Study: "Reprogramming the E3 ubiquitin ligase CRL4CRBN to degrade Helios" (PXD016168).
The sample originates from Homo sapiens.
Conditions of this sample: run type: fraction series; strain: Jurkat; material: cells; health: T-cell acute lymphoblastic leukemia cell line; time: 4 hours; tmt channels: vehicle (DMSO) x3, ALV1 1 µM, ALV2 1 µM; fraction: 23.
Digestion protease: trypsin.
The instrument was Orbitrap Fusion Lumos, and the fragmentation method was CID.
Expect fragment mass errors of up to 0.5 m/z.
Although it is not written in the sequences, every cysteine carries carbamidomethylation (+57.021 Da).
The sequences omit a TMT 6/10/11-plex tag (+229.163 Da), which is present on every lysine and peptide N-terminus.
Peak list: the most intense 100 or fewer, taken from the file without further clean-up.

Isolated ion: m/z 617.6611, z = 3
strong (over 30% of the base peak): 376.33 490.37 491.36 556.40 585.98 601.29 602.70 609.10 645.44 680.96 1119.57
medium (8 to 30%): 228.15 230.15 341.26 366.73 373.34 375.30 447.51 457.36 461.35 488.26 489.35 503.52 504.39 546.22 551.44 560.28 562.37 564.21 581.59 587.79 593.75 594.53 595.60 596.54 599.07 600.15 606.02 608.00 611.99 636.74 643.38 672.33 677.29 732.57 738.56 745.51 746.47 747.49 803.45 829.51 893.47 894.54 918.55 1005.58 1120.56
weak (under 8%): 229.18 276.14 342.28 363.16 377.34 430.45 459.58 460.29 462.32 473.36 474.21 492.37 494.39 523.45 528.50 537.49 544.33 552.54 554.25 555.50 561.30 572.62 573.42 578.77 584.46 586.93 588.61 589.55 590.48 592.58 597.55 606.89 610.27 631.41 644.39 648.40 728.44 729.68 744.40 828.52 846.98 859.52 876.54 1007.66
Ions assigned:
376.33  y1+
491.36  y2+
562.37  y3+
732.57  y5+
366.73  y5++
648.40  y10++
457.36  b2+
556.40  b3+
643.38  b4+
803.45  b5+
918.55  b6+
1005.58  b7+
503.52  b7++
1119.57  b8+
560.28  b8++
645.44  b10++
680.96  b11++
738.56  b12++
473.36  y2-H2O+
544.33  y3-H2O+
828.52  y6-H2O+
829.51  y6-NH3+
745.51  y12-H2O++
551.44  b8-H2O++
608.00  b9-H2O++
528.50  a3+
611.99  prec-H2O+++
377.34  y1+ isotope
492.37  y2+ isotope
644.39  b4+ isotope
1120.56  b8+ isotope
What it could be:
1) NIVSCDSNIGADK: 0.99
Modified residues: only the fixed ones | Mass error: +0.3 ppm | Explained intensity: 47% | Bond coverage: 10 of 12 | Organism: Homo sapiens | Precursor neutral mass: 1849.961 Da | Order not fixed by the main ion series: N1-I2, I9-G10